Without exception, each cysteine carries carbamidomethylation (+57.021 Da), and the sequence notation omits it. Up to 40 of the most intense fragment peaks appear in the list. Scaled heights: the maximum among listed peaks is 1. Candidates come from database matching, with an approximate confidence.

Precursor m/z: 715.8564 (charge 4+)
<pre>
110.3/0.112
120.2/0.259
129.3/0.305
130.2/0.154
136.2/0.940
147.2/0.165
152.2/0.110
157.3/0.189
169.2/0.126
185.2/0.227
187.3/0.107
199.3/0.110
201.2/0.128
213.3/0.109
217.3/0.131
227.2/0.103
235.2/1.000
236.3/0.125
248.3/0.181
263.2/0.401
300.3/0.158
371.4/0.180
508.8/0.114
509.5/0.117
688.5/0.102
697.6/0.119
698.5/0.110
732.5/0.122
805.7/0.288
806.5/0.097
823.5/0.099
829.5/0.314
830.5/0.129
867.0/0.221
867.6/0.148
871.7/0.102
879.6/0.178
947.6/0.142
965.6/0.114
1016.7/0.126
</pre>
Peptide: YVLAGEGNKAFTSEEFTHFLEELTK
Certainty: highly likely, 90%
Other contenders: nothing close
Modified residues: none
Elemental formula: C131H194N30O42
Calculated mass: 2859.3967 Da
Precursor mass error: -0.1 ppm
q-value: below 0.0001
Taxon: Escherichia coli
Observed mass: 2859.396 Da
Order not fixed by the main ion series: Y1-V2, A4-E14, E15-T17, L20-L23
Fragment matches: imm. H = 110.3, imm. F = 120.2, y1-H2O = 129.3, imm. Y = 136.2, y1 = 147.2, a2 = 235.2, y2 = 248.3, b2 = 263.2, y11 2+ = 697.6, y6 = 732.5, y13 2+ or y21 3+ = 805.7, y22 3+ = 829.5, y23 3+ = 867.0, y7 = 879.6, y8 = 1016.7

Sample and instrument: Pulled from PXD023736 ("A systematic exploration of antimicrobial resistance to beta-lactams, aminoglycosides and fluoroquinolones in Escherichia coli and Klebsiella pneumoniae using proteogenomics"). The specimen is from Escherichia coli. The digesting enzyme was trypsin. The peptide ions were fragmented by HCD; the mass spectrometer was Orbitrap Fusion Lumos. Fragment masses are of low resolution, good to about 0.5 m/z.